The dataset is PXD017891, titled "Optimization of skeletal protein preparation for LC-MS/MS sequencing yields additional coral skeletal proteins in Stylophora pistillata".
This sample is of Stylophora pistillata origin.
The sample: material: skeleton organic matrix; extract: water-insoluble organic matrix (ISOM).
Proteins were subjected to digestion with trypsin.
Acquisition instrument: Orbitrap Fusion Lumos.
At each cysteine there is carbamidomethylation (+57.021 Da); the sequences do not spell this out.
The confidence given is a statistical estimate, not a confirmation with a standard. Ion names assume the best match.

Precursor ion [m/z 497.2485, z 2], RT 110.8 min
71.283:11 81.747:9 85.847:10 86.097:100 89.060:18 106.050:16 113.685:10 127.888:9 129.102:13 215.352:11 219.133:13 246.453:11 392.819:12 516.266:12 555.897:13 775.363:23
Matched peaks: [(106.050, "y_1"), (219.133, "y_2"), (516.266, "y_5"), (775.363, "b_7"), (86.097, "imm L/I")]
Match: SKDFPAEIS (0.65)
Measured neutral mass: 992.482 Da